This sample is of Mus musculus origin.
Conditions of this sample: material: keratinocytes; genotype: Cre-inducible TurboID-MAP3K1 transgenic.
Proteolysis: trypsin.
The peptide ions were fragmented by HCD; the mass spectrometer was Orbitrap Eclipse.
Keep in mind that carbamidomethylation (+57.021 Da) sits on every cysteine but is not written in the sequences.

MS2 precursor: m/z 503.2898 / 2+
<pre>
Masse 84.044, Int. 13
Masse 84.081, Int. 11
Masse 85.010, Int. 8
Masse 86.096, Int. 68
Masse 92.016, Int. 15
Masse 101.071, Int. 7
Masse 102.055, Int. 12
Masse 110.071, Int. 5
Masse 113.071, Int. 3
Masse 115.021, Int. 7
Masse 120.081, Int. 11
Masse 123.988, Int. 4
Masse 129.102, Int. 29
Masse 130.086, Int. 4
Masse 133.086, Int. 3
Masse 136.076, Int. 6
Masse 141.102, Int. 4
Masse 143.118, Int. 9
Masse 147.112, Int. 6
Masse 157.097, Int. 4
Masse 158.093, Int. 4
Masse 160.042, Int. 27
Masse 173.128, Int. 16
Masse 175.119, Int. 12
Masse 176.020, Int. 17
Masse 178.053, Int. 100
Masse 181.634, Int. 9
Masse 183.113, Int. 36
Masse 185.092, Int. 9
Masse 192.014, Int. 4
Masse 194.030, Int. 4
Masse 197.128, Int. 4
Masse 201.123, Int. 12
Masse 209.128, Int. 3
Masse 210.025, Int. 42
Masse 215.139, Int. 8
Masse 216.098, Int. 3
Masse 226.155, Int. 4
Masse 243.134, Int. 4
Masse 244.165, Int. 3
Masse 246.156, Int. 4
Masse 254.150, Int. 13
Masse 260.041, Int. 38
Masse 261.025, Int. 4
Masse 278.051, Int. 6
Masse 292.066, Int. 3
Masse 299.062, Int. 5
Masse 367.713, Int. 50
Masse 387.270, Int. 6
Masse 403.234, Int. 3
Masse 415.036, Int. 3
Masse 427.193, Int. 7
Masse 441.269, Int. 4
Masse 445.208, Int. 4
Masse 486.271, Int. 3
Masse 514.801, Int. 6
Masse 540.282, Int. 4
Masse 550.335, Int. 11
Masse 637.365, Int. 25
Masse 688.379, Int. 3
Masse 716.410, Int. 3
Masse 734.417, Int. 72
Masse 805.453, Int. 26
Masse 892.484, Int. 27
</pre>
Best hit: LSAPSYLVR, probability 0.99
Calculated mass: 1004.5655 Da
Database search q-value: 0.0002
From protein: Protein salvador homolog 1 (Sav1, Q8VEB2)
Fragment annotation: y1 +R at 175.119 | y3 +LV at 387.270 | y4 +Y at 550.335 | y5 +S at 637.365 | y6 +P at 734.417 | y6^2 at 367.713 | y7 +A at 805.453 | y7^2 at 403.234 | y8 +S at 892.484 | b2 +LS at 201.123 | y1-NH3 at 158.093 | y6-H2O at 716.410 | b2-H2O at 183.113 | b3-H2O at 254.150 | a2 at 173.128 | a3 at 244.165 | internal PS-CO at 157.097 | internal PS at 185.092 | Imm-L/I at 86.096 | Imm-Y at 136.076